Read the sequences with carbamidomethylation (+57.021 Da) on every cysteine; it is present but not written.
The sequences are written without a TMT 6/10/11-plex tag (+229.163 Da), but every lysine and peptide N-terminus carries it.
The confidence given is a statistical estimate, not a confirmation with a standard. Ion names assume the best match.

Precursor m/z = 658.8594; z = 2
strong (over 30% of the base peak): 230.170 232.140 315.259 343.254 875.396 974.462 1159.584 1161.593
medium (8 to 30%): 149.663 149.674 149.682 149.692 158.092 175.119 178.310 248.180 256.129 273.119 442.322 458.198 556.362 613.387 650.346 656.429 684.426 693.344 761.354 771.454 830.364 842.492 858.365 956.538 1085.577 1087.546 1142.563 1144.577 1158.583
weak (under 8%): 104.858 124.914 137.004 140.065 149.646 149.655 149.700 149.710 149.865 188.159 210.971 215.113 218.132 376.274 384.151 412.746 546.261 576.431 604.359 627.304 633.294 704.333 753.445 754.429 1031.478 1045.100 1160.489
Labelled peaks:
- y1, 175.119
- y2, 232.140
- y5, 546.261
- y6, 633.294
- y7, 704.333
- y8, 761.354
- y9, 875.396
- y10, 974.462
- b1, 343.254
- b2, 442.322
- b3, 556.362
- b4, 613.387
- b5, 684.426
- b6, 771.454
- b7, 842.492
- b8, 956.538
- b9, 1085.577
- y1-NH3, 158.092
- y2-NH3, 215.113
- y4-NH3, 458.198
- y9-NH3, 858.365
- b6-H2O, 753.445
- b6-NH3, 754.429
- a1, 315.259
- a5, 656.429
- parent-NH3++, 650.346
- int(SAN), 273.119
- whole tag, 230.170
Proposed peptide: LVNGASANEGR
Confidence: 0.99
Could also be: n/a
PTMs: only the fixed ones; Elemental formula: C51[13C]4H94N17[15N]O19; Mass error: -0.4 ppm; Bonds covered: 10 of 10; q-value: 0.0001; Protein: Galectin-3-binding protein (Lgals3bp, Q07797); Residues: 26-36

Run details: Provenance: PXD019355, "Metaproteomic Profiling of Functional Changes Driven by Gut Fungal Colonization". The sample comes from Mus musculus. Jejunal tissue lysed by bead-beating, trypsin digested, TMT 6-plex labelled, C18 nanoLC 120 min gradient, Orbitrap Fusion Lumos with MS2 and MS3 (SPS) acquisition. Enzyme used for proteolysis: trypsin. Fragmentation: HCD; instrument: Orbitrap Fusion Lumos.